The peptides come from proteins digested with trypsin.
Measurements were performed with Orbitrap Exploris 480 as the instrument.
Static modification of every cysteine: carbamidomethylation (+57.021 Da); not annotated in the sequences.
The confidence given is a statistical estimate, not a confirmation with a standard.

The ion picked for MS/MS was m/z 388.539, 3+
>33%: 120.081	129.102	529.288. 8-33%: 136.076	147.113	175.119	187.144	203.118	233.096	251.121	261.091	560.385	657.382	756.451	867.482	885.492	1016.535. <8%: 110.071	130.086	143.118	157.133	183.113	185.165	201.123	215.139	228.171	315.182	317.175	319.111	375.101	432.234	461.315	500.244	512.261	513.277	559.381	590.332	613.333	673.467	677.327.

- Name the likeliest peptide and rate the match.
  FMEVKPAWR
Match confidence: 0.99

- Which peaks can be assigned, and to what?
  imm(F) (120.08) | y1 (175.12) | int VK (228.17) | int ME-CO (233.10) | a2 (251.12) | int ME (261.09) | y3 (432.23) | y4-NH3 (512.26) | y4 (529.29) | y5 (657.38) | y6 (756.45) | y7-H2O (867.48) | y7 (885.49) | y8 (1016.54)

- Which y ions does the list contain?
  y1, y3, y4, y5, y6, y7 and y8.

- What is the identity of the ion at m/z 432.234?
  mz=432.234; ion=y3; description=the last 3 residues (AWR), charge 1+